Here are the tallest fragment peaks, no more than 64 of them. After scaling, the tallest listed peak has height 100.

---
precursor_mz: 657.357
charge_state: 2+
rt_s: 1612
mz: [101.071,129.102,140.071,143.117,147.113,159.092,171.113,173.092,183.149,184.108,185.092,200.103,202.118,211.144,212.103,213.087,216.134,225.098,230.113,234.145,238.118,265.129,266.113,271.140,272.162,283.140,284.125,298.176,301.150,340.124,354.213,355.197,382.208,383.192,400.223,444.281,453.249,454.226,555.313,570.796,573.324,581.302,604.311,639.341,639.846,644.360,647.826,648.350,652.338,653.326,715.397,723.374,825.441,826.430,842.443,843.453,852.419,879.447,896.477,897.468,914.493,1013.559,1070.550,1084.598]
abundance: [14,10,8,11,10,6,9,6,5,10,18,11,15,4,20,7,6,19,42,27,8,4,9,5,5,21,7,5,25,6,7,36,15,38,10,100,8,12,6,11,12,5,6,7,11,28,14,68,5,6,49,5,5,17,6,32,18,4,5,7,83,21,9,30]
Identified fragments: a1 101.071, y1-H2O 129.102, AV-CO internal 143.117, y1 147.113, AV internal 171.113, TA internal 173.092, PL-CO internal 183.149, AQ internal 200.103, a2 202.118, PL internal 211.144, b2-H2O 212.103, b2-NH3 213.087, y2-H2O 216.134, b2 230.113, y2 234.145, AQA internal 271.140, TAV internal 272.162, b3-H2O 283.140, b3-NH3 284.125, PLS internal 298.176, b3 301.150, b4-H2O 382.208, b4-NH3 383.192, b4 400.223, y4 444.281, b5-H2O 453.249, b5-NH3 454.226, y5-H2O 555.313, y5 573.324, b6-H2O 581.302, y6 644.360, p-H2O^2+ 648.350, b7-H2O 652.338, b7-NH3 653.326, y7 715.397, b8-H2O 723.374, y8-H2O 825.441, y8-NH3 826.430, y8 843.453, b9-H2O 852.419, y9-H2O 896.477, y9-NH3 897.468, y9 914.493, y10 1013.559, y11 1084.598
Putative peptide: QTAVAQAAEPLSK
Confidence: secure, 99%
Chemical formula: C56H96N16O20; Theoretical neutral mass: 1312.6987 Da; Bond coverage: 10 of 12; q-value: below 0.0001; Organism: Paracoccus denitrificans

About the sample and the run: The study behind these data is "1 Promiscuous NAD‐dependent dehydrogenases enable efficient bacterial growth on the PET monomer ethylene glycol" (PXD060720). Derived from Paracoccus denitrificans SD1. Conditions of this sample: material: cells. Peptides were generated by digestion with trypsin. Instrument used: Orbitrap Exploris 480. Fragmentation used: HCD.